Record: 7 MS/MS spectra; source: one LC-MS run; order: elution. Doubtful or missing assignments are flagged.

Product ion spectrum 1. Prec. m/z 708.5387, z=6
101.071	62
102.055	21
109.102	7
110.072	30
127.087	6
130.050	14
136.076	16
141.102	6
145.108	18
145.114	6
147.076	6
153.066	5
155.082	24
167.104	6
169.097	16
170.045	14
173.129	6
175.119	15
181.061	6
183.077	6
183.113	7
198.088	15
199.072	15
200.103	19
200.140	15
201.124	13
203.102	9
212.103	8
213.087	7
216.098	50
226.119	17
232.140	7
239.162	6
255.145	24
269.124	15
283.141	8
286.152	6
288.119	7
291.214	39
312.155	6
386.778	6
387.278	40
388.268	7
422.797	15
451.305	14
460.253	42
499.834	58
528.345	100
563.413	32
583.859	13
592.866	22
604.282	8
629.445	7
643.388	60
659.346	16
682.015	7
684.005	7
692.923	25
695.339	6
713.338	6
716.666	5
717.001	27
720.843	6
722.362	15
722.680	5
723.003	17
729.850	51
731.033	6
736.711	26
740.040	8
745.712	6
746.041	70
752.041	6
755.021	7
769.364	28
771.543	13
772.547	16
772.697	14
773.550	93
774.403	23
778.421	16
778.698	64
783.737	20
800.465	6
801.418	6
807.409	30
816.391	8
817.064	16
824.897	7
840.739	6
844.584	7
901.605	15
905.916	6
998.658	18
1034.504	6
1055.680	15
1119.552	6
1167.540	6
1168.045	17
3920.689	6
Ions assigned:
| m/z | ion |
|---|---|
| 101.071 | Imm-Q |
| 102.055 | Imm-E |
| 127.087 | int. GP-CO |
| 141.102 | int. AP-CO |
| 145.108 | intact tag |
| 155.082 | int. GP |
| 169.097 | int. AP |
| 173.129 | int. VT-CO |
| 183.113 | int. VT-H2O |
| 198.088 | int. QS-H2O |
| 200.103 | int. AQ |
| 201.124 | int. VT |
| 212.103 | int. GPG |
| 216.098 | int. QS |
| 226.119 | int. PGA |
| 232.140 | b(1) |
| 283.141 | int. GPGA |
| 288.119 | int. AES |
| 291.214 | y(1) |
| 387.278 | y(4)++ |
| 422.797 | y(5)++ |
| 451.305 | y(6)++ |
| 460.253 | b(3) |
| 499.834 | y(7)++ |
| 528.345 | y(8)++ |
| 563.413 | y(2) |
| 583.859 | y(9)-H2O++ |
| 592.866 | y(9)++ |
| 643.388 | y(10)++ |
| 659.346 | b(6) |
| 692.923 | y(11)++ |
| 695.339 | b(13)++ |
| 729.850 | b(14)-H3PO4++ |
| 755.021 | b(21)+++ |
| 773.550 | y(4) |
| 778.698 | b(22)+++ |
| 800.465 | y(13)++ |
| 801.418 | b(8) |
| 816.391 | b(23)+++ |
| 844.584 | y(5) |
| 901.605 | y(6) |
| 998.658 | y(7) |
| 1034.504 | b(20)-H3PO4++ |
| 1055.680 | y(8) |
| 1167.540 | b(22)++ |
| 1168.045 | b(22)++ iso1 |
Peptide matches:
* [iTRAQ4plex]-SLDGAAAAESTDRS[Phospho]PRPTSAPAIAQSQVTEGPGAPIK[iTRAQ4plex]K[iTRAQ4plex] at M+1 (confidence 0.85)

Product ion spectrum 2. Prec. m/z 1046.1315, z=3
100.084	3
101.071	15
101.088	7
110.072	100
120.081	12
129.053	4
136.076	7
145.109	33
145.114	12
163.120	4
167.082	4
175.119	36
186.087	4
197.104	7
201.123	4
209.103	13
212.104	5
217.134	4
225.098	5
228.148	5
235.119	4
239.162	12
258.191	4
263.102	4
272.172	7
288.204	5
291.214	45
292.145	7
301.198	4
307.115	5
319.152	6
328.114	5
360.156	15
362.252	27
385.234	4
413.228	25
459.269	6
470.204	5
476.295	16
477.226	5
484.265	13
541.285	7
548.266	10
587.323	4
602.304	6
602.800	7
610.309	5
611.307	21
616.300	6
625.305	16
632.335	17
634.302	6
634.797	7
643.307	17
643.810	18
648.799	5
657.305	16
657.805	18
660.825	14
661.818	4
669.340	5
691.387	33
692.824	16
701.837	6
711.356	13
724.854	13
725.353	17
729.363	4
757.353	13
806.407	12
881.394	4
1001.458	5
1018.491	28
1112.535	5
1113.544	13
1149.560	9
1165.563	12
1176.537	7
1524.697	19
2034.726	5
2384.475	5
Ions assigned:
| m/z | ion |
|---|---|
| 101.071 | Imm-Q |
| 110.072 | Imm-H |
| 120.081 | Imm-F |
| 145.109 | intact tag |
| 291.214 | y(1) |
| 292.145 | b(1) |
| 328.114 | int. PDD |
| 360.156 | int. PFD |
| 362.252 | y(2) |
| 413.228 | b(3)-CH4SO |
| 459.269 | y(3)-NH3 |
| 476.295 | y(3) |
| 477.226 | b(3) |
| 484.265 | b(4)-CH4SO |
| 541.285 | b(5)-CH4SO |
| 548.266 | b(4) |
| 587.323 | y(4)-NH3 |
| 657.305 | b(12)-H3PO4++ |
| 657.805 | b(12)-H3PO4++ iso1 |
| 691.387 | y(5) |
| 692.824 | b(13)-H3PO4++ |
| 806.407 | y(6) |
| 1001.458 | y(8)-NH3 |
| 1018.491 | y(8) |
| 1165.563 | y(9) |
| 1176.537 | b(11)-H3PO4 |
| 1524.697 | y(12) |
Peptide matches:
* [iTRAQ4plex]-M[Oxidation]GQAGS[Phospho]TISNSHAQPFDFPDDSQNAK[iTRAQ4plex] at M+2 (confidence 0.55)
* [iTRAQ4plex]-M[Oxidation]GQAGST[Phospho]ISNSHAQPFDFPDDSQNAK[iTRAQ4plex] at M+2 (confidence 0.15)
* [iTRAQ4plex]-M[Oxidation]GQAGS[Phospho]TISNSHAQ[Deamidated]PFDFPDDSQNAK[iTRAQ4plex] at M+1 (confidence 0.15)
* [iTRAQ4plex]-M[Oxidation]GQAGSTIS[Phospho]NSHAQPFDFPDDSQNAK[iTRAQ4plex] at M+2 (confidence 0.05)

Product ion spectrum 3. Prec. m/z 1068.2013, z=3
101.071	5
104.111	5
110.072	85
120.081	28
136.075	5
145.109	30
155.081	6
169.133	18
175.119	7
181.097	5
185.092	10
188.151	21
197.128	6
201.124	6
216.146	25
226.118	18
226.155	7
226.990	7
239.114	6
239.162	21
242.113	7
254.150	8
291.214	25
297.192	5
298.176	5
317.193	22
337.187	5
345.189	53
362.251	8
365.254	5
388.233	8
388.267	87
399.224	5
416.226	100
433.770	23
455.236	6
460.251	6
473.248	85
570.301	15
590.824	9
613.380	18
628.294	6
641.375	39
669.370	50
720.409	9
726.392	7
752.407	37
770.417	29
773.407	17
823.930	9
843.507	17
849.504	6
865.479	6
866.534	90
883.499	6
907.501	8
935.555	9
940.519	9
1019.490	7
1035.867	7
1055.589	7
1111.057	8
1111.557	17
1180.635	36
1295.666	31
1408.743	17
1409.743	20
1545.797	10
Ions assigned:
| m/z | ion |
|---|---|
| 101.071 | Imm-Q |
| 110.072 | Imm-H |
| 145.109 | intact tag |
| 155.081 | int. GP |
| 169.133 | int. PV-CO |
| 188.151 | a(1) |
| 197.128 | int. PV |
| 201.124 | int. VT |
| 216.146 | b(1) |
| 226.118 | int. PQ |
| 239.114 | int. TH |
| 254.150 | int. GPV |
| 291.214 | y(1) |
| 298.176 | int. PVT |
| 317.193 | a(2) |
| 345.189 | b(2) |
| 388.233 | a(3) |
| 388.267 | y(2) |
| 416.226 | b(3) |
| 433.770 | y(6)++ |
| 455.236 | b(4)-H2O |
| 473.248 | b(4) |
| 570.301 | b(5) |
| 590.824 | y(9)-H3PO4++ |
| 613.380 | y(4) |
| 641.375 | a(6) |
| 669.370 | b(6) |
| 752.407 | b(7)-H2O |
| 770.417 | b(7) |
| 773.407 | y(12)-H3PO4++ |
| 823.930 | y(13)-H3PO4++ |
| 849.504 | y(6)-NH3 |
| 866.534 | y(6) |
| 883.499 | b(8) |
| 935.555 | y(7)-H3PO4 |
| 940.519 | b(9) |
| 1111.057 | y(19)-H3PO4++ |
| 1111.557 | y(19)-H3PO4++ iso1 |
| 1180.635 | y(9)-H3PO4 |
| 1295.666 | y(10)-H3PO4 |
| 1408.743 | y(11)-H3PO4 |
| 1409.743 | y(11)-H3PO4 iso1 |
| 1545.797 | y(12)-H3PO4 |
Peptide matches:
* [iTRAQ4plex]-AEAGPVTLGTTVDTTHLDNMS[Phospho]PRPQPK[iTRAQ4plex] at M+1 (confidence 0.99)

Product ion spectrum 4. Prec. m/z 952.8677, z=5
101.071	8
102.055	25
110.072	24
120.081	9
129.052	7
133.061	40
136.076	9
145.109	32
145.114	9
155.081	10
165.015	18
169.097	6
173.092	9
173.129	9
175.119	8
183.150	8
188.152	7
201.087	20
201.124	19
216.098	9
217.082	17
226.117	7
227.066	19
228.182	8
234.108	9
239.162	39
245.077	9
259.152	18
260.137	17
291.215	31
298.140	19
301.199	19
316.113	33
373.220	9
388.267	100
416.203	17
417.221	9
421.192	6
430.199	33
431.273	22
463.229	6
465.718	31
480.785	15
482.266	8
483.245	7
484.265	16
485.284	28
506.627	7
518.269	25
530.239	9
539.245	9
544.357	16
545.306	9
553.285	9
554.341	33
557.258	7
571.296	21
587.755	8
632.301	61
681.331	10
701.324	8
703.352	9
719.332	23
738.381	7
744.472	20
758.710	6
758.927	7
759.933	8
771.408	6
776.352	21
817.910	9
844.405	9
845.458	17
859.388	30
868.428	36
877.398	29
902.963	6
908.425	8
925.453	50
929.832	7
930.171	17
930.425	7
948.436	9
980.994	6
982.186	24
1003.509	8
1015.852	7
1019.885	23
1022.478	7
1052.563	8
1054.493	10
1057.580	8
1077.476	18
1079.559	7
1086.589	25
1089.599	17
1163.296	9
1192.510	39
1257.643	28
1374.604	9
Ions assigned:
| m/z | ion |
|---|---|
| 101.071 | Imm-Q |
| 102.055 | Imm-E |
| 110.072 | Imm-H |
| 145.109 | intact tag |
| 260.137 | b(1) |
| 291.215 | y(1) |
| 316.113 | int. AED |
| 373.220 | b(2) |
| 388.267 | y(2) |
| 431.273 | int. SAK[iTRAQ4plex] |
| 544.357 | int. LSAK[iTRAQ4plex] |
| 554.341 | y(4)-H3PO4 |
| 632.301 | b(5) |
| 701.324 | b(6)-H2O |
| 719.332 | b(6) |
| 776.352 | b(7) |
| 859.388 | b(8)-H2O |
| 877.398 | b(8) |
| 930.425 | b(9)-H2O |
| 948.436 | b(9) |
| 1077.476 | b(10) |
| 1192.510 | b(11) |
| 1374.604 | b(13)-H3PO4 |
Peptide matches:
* [iTRAQ4plex]-DLSGDSGTAEDLS[Phospho]LLSAK[iTRAQ4plex]PQDVGTLDGDQRHEAK[iTRAQ4plex]SPS[Phospho]PK[iTRAQ4plex] at M+2 (confidence 0.35)
* [iTRAQ4plex]-DLSGDSGTAEDLSLLSAK[iTRAQ4plex]PQDVGTLDGDQRHEAK[iTRAQ4plex]S[Phospho]PS[Phospho]PK[iTRAQ4plex] at M+2 (confidence 0.25)
* [iTRAQ4plex]-DLSGDSGTAEDLSLLS[Phospho]AK[iTRAQ4plex]PQDVGTLDGDQRHEAK[iTRAQ4plex]SPS[Phospho]PK[iTRAQ4plex] at M+2 (confidence 0.15)
* [iTRAQ4plex]-DLSGDSGTAEDLSLLSAK[iTRAQ4plex]PQDVGT[Phospho]LDGDQRHEAK[iTRAQ4plex]SPS[Phospho]PK[iTRAQ4plex] at M+2 (confidence 0.05)
Localization is not certain.

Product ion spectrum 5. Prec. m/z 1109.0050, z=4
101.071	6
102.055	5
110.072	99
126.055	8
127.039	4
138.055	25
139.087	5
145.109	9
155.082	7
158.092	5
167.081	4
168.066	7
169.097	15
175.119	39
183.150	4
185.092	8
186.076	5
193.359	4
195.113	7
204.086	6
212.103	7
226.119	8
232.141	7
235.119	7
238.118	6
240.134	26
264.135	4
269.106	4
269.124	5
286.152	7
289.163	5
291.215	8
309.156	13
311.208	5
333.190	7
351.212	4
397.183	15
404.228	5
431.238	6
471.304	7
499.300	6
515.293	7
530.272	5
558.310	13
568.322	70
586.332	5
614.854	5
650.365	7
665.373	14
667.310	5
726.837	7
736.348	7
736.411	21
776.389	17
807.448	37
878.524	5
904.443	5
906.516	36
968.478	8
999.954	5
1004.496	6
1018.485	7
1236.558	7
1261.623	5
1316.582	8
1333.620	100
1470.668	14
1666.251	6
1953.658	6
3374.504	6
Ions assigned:
| m/z | ion |
|---|---|
| 101.071 | Imm-Q |
| 110.072 | Imm-H |
| 145.109 | intact tag |
| 155.082 | int. GP |
| 158.092 | y(1)-NH3 |
| 167.081 | int. PS-H2O |
| 169.097 | int. PA |
| 175.119 | y(1) |
| 185.092 | int. PS |
| 195.113 | int. PP |
| 232.141 | b(1) |
| 235.119 | int. HP |
| 240.134 | int. PAA |
| 269.106 | int. MH |
| 269.124 | int. PGN |
| 289.163 | b(2) |
| 351.212 | int. PPR |
| 397.183 | int. PGNQ |
| 471.304 | a(4) |
| 499.300 | b(4) |
| 568.322 | b(5)-H3PO4 |
| 665.373 | b(6)-H3PO4 |
| 667.310 | y(12)++ |
| 726.837 | y(13)-H2O++ |
| 736.411 | b(7)-H3PO4 |
| 776.389 | y(7) |
| 807.448 | b(8)-H3PO4 |
| 904.443 | y(8) |
| 906.516 | b(9)-H3PO4 |
| 1004.496 | b(9) |
| 1018.485 | y(9) |
| 1236.558 | y(11) |
| 1316.582 | y(12)-NH3 |
| 1333.620 | y(12) |
| 1470.668 | y(13) |
Peptide matches:
* [iTRAQ4plex]-SGPLS[Phospho]PAAVPGNQMPPRPPSGQSDS[Phospho]IMHPSMNQSSIAQDR at M+2 (confidence 0.35)
* [iTRAQ4plex]-SGPLS[Phospho]PAAVPGNQMPPRPPSGQS[Phospho]DSIMHPSMNQSSIAQDR at M+2 (confidence 0.30)
* [iTRAQ4plex]-SGPLS[Phospho]PAAVPGNQMPPRPPS[Phospho]GQSDSIMHPSMNQSSIAQDR at M+2 (confidence 0.25)
Localization is not certain.

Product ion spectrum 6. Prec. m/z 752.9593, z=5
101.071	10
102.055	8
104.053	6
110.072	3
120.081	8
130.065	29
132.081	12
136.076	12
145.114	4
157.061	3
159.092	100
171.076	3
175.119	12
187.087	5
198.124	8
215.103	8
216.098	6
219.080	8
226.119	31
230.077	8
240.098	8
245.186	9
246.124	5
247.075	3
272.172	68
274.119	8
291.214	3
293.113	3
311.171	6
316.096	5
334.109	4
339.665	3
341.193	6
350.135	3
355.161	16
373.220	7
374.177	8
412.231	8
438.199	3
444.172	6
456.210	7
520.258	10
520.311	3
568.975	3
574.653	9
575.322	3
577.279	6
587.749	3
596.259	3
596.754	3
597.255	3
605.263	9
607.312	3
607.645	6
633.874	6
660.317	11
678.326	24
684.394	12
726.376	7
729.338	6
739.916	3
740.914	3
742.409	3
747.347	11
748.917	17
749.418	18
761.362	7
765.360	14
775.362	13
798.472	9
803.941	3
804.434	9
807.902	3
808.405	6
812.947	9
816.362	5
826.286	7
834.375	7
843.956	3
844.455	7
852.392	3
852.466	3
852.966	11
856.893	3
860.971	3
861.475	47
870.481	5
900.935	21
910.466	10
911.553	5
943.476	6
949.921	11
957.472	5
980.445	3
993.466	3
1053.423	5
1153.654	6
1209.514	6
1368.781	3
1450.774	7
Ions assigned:
| m/z | ion |
|---|---|
| 101.071 | Imm-Q |
| 102.055 | Imm-E |
| 104.053 | Imm-M |
| 159.092 | Imm-W |
| 175.119 | y(1) |
| 198.124 | int. PQ-CO |
| 215.103 | int. DV |
| 216.098 | int. SQ |
| 219.080 | int. MS |
| 226.119 | int. PQ |
| 230.077 | int. ND |
| 246.124 | int. SW-CO |
| 247.075 | int. DM |
| 272.172 | y(2) |
| 274.119 | int. SW |
| 316.096 | int. EM[Oxidation]G-H2O |
| 334.109 | int. EM[Oxidation]G |
| 341.193 | y(3)-H3PO4 |
| 355.161 | int. PQE |
| 373.220 | b(2) |
| 412.231 | y(4)-H3PO4 |
| 444.172 | int. NDVD |
| 456.210 | int. PQET |
| 520.258 | b(3) |
| 520.311 | y(8)-H3PO4++ |
| 577.279 | b(4) |
| 607.312 | y(14)+++ |
| 607.645 | y(14)+++ iso1 |
| 633.874 | y(10)-H3PO4++ |
| 660.317 | b(5)-H2O |
| 678.326 | b(5) |
| 684.394 | y(11)-H3PO4++ |
| 747.347 | b(6)-H2O |
| 748.917 | y(12)-H3PO4++ |
| 749.418 | y(12)-H3PO4++ iso1 |
| 765.360 | b(6) |
| 798.472 | y(6)-H3PO4 |
| 812.947 | y(13)-H3PO4++ |
| 834.375 | b(7)-H2O |
| 852.392 | b(7) |
| 861.475 | y(14)-H3PO4++ |
| 910.466 | y(14)++ |
| 911.553 | y(7)-H3PO4 |
| 980.445 | b(8) |
| 1153.654 | y(9)-H3PO4 |
| 1209.514 | b(10) |
Peptide matches:
* [iTRAQ4plex]-VEM[Oxidation]GTSSQNDVDMSWIPQETLNQINK[iTRAQ4plex]AS[Phospho]PR at M+1 (confidence 0.99)

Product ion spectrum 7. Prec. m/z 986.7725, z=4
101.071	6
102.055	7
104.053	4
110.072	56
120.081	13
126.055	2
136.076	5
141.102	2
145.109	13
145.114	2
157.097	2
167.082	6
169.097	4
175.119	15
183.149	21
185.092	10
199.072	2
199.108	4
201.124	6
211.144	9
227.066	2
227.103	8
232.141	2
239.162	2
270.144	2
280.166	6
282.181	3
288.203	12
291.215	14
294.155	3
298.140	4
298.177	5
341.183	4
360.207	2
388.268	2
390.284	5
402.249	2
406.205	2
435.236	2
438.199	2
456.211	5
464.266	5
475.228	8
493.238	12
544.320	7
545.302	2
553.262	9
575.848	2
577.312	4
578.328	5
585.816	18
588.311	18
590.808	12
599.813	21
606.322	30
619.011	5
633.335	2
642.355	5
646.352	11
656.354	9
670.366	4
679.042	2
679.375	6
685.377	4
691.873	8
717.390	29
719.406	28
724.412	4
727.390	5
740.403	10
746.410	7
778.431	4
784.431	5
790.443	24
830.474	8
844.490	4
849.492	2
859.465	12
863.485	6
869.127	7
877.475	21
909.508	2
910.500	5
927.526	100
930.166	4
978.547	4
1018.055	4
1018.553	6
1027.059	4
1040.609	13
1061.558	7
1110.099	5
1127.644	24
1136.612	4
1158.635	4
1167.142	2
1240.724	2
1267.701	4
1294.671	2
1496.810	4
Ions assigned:
| m/z | ion |
|---|---|
| 101.071 | Imm-Q |
| 102.055 | Imm-E |
| 110.072 | Imm-H |
| 145.109 | intact tag |
| 157.097 | int. SP-CO |
| 167.082 | int. SP-H2O |
| 175.119 | y(1) |
| 183.149 | int. LP-CO |
| 185.092 | int. SP |
| 199.108 | int. EP-CO |
| 201.124 | int. SL |
| 211.144 | int. LP |
| 227.103 | int. EP |
| 232.141 | b(1) |
| 280.166 | int. PSI-H2O |
| 282.181 | int. PIA |
| 288.203 | y(2) |
| 298.177 | int. PSI |
| 402.249 | int. K[iTRAQ4plex]E |
| 406.205 | b(3) |
| 435.236 | int. PSHI |
| 464.266 | y(8)++ |
| 475.228 | b(4)-H2O |
| 493.238 | b(4) |
| 544.320 | int. AAK[iTRAQ4plex]E |
| 545.302 | y(4) |
| 577.312 | int. PSHIAA |
| 578.328 | a(5) |
| 588.311 | b(5)-H2O |
| 590.808 | b(11)-H2O++ |
| 599.813 | b(11)++ |
| 606.322 | b(5) |
| 619.011 | b(16)+++ |
| 646.352 | y(5) |
| 656.354 | b(12)++ |
| 691.873 | b(13)++ |
| 717.390 | y(6) |
| 719.406 | b(6) |
| 727.390 | b(14)++ |
| 790.443 | b(7) |
| 830.474 | y(7) |
| 859.465 | b(8)-H2O |
| 863.485 | b(15)++ |
| 877.475 | b(8) |
| 909.508 | y(8)-H2O |
| 910.500 | y(8)-NH3 |
| 927.526 | y(8) |
| 1018.055 | b(18)-H3PO4++ |
| 1018.553 | b(18)-H3PO4++ iso1 |
| 1040.609 | y(9) |
| 1061.558 | b(10) |
| 1110.099 | b(20)-H3PO4++ |
| 1127.644 | y(10) |
| 1240.724 | y(11) |
| 1267.701 | y(23)-H3PO4++ |
| 1294.671 | b(23)++ |
Peptide matches:
* [iTRAQ4plex]-SSSSLLASPSHIAAK[iTRAQ4plex]EPT[Phospho]PSIASDISLPIATQELR at M+1 (confidence 0.65)
* [iTRAQ4plex]-SSSSLLASPSHIAAK[iTRAQ4plex]EPTPS[Phospho]IASDISLPIATQELR at M+1 (confidence 0.25)
* [iTRAQ4plex]-SSSSLLASPSHIAAK[iTRAQ4plex]EPTPSIAS[Phospho]DISLPIATQELR at M+1 (confidence 0.05)
Localization is not certain.

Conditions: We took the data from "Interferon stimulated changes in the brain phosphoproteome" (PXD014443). Origin (species): Mus musculus. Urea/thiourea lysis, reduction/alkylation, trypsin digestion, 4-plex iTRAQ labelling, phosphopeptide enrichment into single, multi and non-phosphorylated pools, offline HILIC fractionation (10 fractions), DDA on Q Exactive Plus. Recorded for this sample: material: primary astrocytes; extract: singly phosphorylated peptides; fraction: 2. The digestion used trypsin.